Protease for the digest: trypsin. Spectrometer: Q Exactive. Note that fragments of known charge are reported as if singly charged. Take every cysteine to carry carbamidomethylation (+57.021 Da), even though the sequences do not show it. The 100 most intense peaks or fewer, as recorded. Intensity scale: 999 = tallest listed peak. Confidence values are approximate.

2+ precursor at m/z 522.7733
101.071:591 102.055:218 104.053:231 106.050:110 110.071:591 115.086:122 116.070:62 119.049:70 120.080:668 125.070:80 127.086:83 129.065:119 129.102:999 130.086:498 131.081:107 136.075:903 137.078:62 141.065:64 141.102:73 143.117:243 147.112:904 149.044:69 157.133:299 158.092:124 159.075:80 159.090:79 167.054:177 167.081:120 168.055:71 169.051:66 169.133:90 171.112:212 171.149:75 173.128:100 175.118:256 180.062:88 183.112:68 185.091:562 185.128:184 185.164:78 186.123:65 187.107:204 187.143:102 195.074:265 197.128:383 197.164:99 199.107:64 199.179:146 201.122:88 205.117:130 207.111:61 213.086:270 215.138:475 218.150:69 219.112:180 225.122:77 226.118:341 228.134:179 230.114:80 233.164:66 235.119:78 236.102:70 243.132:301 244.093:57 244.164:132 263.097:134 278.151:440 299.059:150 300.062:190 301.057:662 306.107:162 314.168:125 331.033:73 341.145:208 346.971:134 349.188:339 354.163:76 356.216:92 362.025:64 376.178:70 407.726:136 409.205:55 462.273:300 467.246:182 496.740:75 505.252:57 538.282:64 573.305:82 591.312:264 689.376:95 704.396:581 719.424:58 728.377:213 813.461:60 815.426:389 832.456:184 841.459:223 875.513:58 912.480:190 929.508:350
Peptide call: DPQLELAMK
Assignment confidence: 0.99
PTMs: none | Formula: C45H77N11O15S | Calculated mass: 1043.5321 Da | Precursor mass error: -0.1 ppm | Cleavages seen: 8 of 8 | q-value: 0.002 | Residues the ladder does not order: none
Fragment assignments: 101.071: imm(Q); 102.055: imm(E); 104.053: imm(M); 129.102: y1-H2O; 130.086: y1-NH3; 147.112: y1; 185.091: a2; 195.074: b2-H2O; 213.086: b2; 278.151: y2; 314.168: int. ELA; 341.145: b3; 349.188: y3; 356.216: int. LEL; 407.726: y7-H2O²⁺; 462.273: y4; 573.305: y5-H2O; 591.312: y5; 704.396: y6; 815.426: y7-NH3; 832.456: y7; 912.480: y8-NH3; 929.508: y8